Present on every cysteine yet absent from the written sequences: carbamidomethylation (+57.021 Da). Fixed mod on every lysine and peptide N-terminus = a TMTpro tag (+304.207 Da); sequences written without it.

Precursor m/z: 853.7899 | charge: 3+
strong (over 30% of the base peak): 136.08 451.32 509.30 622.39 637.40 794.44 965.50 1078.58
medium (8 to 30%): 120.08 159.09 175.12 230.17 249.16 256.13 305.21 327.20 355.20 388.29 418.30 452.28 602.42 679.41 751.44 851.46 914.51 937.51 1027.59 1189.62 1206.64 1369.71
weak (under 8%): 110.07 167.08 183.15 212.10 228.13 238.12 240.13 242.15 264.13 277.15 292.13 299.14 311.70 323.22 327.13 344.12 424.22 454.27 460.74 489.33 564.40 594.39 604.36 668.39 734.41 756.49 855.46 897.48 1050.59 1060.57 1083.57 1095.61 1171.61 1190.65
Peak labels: 451.32 [y1], 637.40 [y2], 751.44 [y3], 914.51 [y4], 1027.59 [y5], 1190.65 [y6], 452.28 [b1], 509.30 [b2], 622.39 [b3], 679.41 [b4], 794.44 [b5], 851.46 [b6], 965.50 [b7], 1078.58 [b8], 1206.64 [b9], 1369.71 [b10], 734.41 [y3-NH3], 897.48 [y4-NH3], 1060.57 [b8-H2O], 1189.62 [b9-NH3], 594.39 [a3], 937.51 [a7], 1050.59 [a8], 228.13 [NL internal], 242.15 [LQ internal], 249.16 [YL-CO internal], 264.13 [QY-CO internal], 277.15 [YL internal], 292.13 [QY internal], 299.14 [YY-CO internal], 327.13 [YY internal], 344.12 [GDGN internal], 120.08 [imm F], 136.08 [imm Y], 159.09 [imm W], 305.21 [whole tag]
Proposed sequence: FGIGDGNLQYYLYNWK
Confidence: 0.99
Modifications: only the fixed ones
Molecular formula: C110[13C]14H177N23[15N]4O31
Precursor error: +0.9 ppm
Source protein: Glycylpeptide N-tetradecanoyltransferase 1 (Nmt1, O70310)
Species: Mus musculus
Precursor neutral mass: 2558.348 Da
Residues the ladder does not order: none

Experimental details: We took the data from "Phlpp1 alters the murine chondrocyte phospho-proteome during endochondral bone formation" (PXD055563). Organism: Mus musculus. Conditions of this sample: material: chondrocytes; extract: total protein (unenriched); fraction: 08. The digesting enzyme was trypsin. Instrument of acquisition: Orbitrap Fusion Lumos.